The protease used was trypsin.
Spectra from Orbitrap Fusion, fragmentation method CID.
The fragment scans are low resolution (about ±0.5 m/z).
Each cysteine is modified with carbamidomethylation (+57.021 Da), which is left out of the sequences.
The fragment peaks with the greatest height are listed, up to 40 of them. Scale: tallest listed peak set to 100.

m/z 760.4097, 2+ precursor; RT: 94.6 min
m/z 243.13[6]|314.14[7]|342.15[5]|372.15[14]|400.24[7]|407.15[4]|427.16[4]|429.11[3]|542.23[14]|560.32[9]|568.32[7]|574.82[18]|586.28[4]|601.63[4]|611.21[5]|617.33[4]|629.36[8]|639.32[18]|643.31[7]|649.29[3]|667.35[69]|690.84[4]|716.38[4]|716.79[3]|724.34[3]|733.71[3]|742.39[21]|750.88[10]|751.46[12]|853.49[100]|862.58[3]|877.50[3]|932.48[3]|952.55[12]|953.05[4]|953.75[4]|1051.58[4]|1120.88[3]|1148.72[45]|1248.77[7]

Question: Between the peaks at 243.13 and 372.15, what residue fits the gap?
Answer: That is a gap of 129.02, so it matches glutamate (E) (residue mass 129.04).

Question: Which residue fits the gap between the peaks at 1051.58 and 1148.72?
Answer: The residue matching the gap of 97.14 is proline (P), residue mass 97.05.

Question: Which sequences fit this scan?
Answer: LEEPVVPIGWGAPR, 99%

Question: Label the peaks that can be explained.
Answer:
243.13 b2
372.15 b3
400.24 y4
427.16 y8^2+
574.82 y11^2+
586.28 y5
639.32 y12^2+ or a6
643.31 y6
649.29 b6-H2O
667.35 b6
751.46 parent-H2O^2+
853.49 y8
877.50 b8
952.55 y9
1051.58 y10
1148.72 y11
1248.77 b12

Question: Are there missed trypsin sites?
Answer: Zero missed sites.

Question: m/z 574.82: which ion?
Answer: That peak, m/z 574.82, is y11^2+: the last 11 residues (PVVPIGWGAPR), charge 2+.

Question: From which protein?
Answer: glucan endo-1,3-beta-D-glucosidase (AB1Y20_000769, A0AB34K8Y8), residues 583 to 596.